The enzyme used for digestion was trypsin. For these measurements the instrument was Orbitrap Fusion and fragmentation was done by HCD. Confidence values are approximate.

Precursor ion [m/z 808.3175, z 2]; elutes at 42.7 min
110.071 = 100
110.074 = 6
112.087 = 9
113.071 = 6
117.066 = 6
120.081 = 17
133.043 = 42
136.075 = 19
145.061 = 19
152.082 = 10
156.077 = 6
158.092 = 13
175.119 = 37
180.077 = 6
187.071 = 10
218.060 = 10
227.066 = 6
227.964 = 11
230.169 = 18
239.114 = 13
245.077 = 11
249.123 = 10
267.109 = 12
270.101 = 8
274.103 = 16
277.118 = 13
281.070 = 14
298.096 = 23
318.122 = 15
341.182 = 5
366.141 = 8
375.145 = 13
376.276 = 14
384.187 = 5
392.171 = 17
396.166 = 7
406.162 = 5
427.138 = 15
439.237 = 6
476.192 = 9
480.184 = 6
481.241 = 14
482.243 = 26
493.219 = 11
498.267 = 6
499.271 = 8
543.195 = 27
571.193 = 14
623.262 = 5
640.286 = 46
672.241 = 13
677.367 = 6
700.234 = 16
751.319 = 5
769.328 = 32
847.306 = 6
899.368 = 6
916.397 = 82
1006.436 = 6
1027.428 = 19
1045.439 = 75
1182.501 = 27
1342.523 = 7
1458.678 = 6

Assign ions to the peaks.
| m/z | ion |
|---|---|
| 110.071 | imm H |
| 112.087 | imm R-NH3 |
| 117.066 | a2 |
| 120.081 | imm F |
| 133.043 | imm C(cam) |
| 145.061 | b2 |
| 158.092 | y1-NH3 |
| 175.119 | y1 |
| 187.071 | internal GE |
| 218.060 | internal GC[Carbamidomethyl] |
| 239.114 | internal HE-CO |
| 249.123 | internal FT |
| 267.109 | internal HE |
| 270.101 | internal C[Carbamidomethyl]H-CO |
| 274.103 | b3 |
| 277.118 | internal EF |
| 298.096 | internal C[Carbamidomethyl]H |
| 318.122 | y2-NH3 |
| 375.145 | y3-NH3 |
| 392.171 | y3 |
| 406.162 | internal EFE |
| 427.138 | internal EC[Carbamidomethyl]H |
| 476.192 | y4-NH3 |
| 493.219 | y4 |
| 543.195 | a5 |
| 571.193 | b5 |
| 623.262 | y5-NH3 |
| 640.286 | y5 |
| 672.241 | a6 |
| 700.234 | b6 |
| 751.319 | y6-H2O |
| 769.328 | y6 |
| 847.306 | b7 |
| 899.368 | y7-NH3 |
| 916.397 | y7 |
| 1027.428 | y8-H2O |
| 1045.439 | y8 |
| 1182.501 | y9 |
| 1342.523 | y10 |

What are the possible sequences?
SGEC[Carbamidomethyl]HEFEFTGC[Carbamidomethyl]R (0.99)

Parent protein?
Papilin (Ppn, Q868Z9), residues 2150 to 2162.

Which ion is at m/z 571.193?
Ion: b5. m/z: 571.193. Corresponds to the first 5 residues (SGECH), charge 1+.

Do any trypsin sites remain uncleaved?
None.